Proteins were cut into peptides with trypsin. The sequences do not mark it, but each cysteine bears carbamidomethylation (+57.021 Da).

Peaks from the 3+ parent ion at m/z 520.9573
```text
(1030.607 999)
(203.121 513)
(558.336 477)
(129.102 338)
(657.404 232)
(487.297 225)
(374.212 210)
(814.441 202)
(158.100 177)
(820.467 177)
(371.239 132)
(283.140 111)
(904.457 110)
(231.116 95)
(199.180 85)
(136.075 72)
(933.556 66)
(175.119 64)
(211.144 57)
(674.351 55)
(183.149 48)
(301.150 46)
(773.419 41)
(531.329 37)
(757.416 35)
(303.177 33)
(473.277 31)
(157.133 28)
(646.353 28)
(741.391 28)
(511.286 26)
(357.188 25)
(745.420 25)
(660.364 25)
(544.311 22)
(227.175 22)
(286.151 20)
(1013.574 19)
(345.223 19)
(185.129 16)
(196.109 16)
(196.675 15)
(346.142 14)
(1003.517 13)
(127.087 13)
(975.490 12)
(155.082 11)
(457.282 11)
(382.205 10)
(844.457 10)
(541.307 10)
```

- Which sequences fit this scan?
    MVDGKPLYVALAQR (very high, 99%)

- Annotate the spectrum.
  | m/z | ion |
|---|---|
| 175.119 | y1 +R |
| 303.177 | y2 +Q |
| 374.212 | y3 +A |
| 487.297 | y4 +L |
| 558.336 | y5 +A |
| 657.404 | y6 +V |
| 820.467 | y7 +Y |
| 933.556 | y8 +L |
| 1030.607 | y9 +P |
| 231.116 | b2 +MV |
| 346.142 | b3 +D |
| 741.391 | b7 |
| 904.457 | b8 +Y |
| 1003.517 | b9 +V |
| 286.151 | y2-17 |
| 357.188 | y3-17 |
| 541.307 | y5-17 |
| 1013.574 | y9-17 |
| 203.121 | a2 |
| 157.133 | internal AL-28 |
| 183.149 | internal PL-28 |
| 185.129 | internal AL |
| 211.144 | internal PL |
| 301.150 | internal DGK |
| 473.277 | internal PLYV |
| 544.311 | internal PLYVA |
| 136.075 | Imm-Y |
Probable second peptide in the scan: LIGPESVIGR (2+), giving b2 227.175, y3 345.223, y6 660.364, y7 757.416, y8 814.441